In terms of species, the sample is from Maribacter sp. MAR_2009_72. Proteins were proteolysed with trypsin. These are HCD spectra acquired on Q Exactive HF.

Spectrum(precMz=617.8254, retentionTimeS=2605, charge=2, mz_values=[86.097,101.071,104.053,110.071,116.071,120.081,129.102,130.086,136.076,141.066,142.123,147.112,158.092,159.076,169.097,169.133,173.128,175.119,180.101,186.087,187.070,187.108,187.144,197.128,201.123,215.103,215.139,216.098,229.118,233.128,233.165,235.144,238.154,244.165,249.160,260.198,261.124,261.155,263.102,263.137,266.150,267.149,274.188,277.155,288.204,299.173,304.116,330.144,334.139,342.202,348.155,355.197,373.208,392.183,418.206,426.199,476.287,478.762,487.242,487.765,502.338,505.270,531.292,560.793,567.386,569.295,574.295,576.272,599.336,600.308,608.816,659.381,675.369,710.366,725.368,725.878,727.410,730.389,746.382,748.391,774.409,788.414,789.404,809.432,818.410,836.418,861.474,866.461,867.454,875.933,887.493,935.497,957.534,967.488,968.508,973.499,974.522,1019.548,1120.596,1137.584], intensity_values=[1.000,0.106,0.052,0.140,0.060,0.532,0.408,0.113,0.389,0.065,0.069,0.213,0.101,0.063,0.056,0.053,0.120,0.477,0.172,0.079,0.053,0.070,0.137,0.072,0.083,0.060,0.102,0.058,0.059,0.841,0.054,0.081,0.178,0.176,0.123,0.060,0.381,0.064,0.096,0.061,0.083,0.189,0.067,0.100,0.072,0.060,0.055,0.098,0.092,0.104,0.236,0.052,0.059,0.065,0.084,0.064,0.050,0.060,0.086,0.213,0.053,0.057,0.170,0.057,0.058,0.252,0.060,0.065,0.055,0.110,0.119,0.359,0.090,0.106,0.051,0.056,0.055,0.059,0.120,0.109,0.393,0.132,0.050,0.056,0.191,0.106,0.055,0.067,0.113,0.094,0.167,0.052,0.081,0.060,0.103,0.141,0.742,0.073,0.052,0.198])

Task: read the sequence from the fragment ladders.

The neutral mass is 1233.636 Da for the 2+ precursor at m/z 617.8254.

y series | from C-terminus | start H2O + H+ (19.018):
y1 175.119: +156.101 = R
y3 418.206: +243.087 = tentatively D + Q, or E + N, or G + W, order unknown
y4 531.292: +113.086 = L/I
y5 659.381: +128.089 = K
y6 774.409: +115.028 = D
y7 887.493: +113.084 = L/I
y8 974.522: +87.029 = S
y9 1137.584: +163.062 = Y
Difference between MH+ and the last y ion: 97.06 = P

b ions, from the N-terminus, starting at a proton (1.007):
b2 261.124: +260.117 = tentatively L/I + M(+15.99), or P + Y, order unknown
b3 348.155: +87.031 = S
b5 576.272: +228.117 = tentatively D + L/I, or E + V, order unknown

Together the steps give PYSLDKL[243.087 Da]R, with each open stretch written as its mass. L stands for leucine or isoleucine, which have the same mass.

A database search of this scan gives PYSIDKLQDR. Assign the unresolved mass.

Gap 243.087 -> QD (243.086)
Peptide mass: 1233.635 Da (calculated).

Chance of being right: 99%
Interpreted peaks: 86.097 (imm(L/I)) | 101.071 (imm(Q)) | 136.076 (imm(Y)) | 158.092 (y1-NH3+) | 173.128 (int(SI-CO)) | 175.119 (y1+) | 201.123 (int(SI)) | 229.118 (int(ID)) | 233.128 (a2+) | 261.124 (b2+) | 330.144 (b3-H2O+) | 348.155 (b3+) | 418.206 (y3+) | 478.762 (y8-H2O++) | 487.765 (y8++) | 531.292 (y4+) | 560.793 (y9-NH3++) | 569.295 (y9++) | 576.272 (b5+) | 608.816 (p-H2O++) | 659.381 (y5+) | 774.409 (y6+) | 887.493 (y7+) | 974.522 (y8+) | 1137.584 (y9+)